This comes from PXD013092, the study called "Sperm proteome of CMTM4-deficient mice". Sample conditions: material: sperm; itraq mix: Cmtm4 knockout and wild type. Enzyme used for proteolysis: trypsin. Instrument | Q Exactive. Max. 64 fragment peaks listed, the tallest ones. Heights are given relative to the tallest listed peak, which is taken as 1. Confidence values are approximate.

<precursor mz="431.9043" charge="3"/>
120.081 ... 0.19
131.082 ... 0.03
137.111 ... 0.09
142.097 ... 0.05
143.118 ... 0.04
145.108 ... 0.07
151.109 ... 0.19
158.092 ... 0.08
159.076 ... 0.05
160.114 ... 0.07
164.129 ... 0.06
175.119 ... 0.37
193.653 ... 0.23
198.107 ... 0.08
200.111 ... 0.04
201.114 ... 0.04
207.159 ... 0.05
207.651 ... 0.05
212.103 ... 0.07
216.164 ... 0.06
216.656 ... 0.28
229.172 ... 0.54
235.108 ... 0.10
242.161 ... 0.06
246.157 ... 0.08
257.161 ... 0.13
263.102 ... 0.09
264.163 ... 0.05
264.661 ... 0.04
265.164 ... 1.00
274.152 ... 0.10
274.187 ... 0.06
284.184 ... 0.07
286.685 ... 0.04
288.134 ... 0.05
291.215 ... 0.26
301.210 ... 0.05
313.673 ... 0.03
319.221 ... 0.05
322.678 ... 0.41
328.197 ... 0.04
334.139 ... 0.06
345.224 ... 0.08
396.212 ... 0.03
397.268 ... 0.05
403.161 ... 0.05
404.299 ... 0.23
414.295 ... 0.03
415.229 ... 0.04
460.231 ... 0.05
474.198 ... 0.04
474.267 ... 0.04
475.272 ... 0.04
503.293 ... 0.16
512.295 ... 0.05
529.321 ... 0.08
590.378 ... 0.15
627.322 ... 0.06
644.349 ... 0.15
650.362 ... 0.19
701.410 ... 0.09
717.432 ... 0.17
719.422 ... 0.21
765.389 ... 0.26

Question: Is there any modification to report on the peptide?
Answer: Yes, it bears an iTRAQ 4-plex tag on the N-terminus and deamidation on N3.

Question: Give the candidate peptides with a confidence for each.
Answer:
1. [iTRAQ4plex]-RLN[Deamidated]DFASAVR 99%

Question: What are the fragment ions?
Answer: 265.164 [b3^2+], 322.678 [b4^2+], 175.119 [y1], 765.389 [y7], 120.081 [imm F], 650.362 [y6], 151.109 [b1^2+], 503.293 [y5], 644.349 [b4], 257.161 [y2-NH3], 235.108 [int. DF-CO], 263.102 [int. DF], 345.224 [y3], 158.092 [y1-NH3], 529.321 [b3], 145.108 [intact tag], 274.187 [y2], 627.322 [b4-NH3], 334.139 [int. DFA], 207.651 [b2^2+], 512.295 [b3-NH3], 397.268 [b2-NH3], 159.076 [int. AS], 301.210 [b1], 328.197 [y3-NH3], 415.229 [y4-NH3], 313.673 [b4-H2O^2+], 414.295 [b2], 396.212 [b5^2+], 131.082 [int. AS-CO]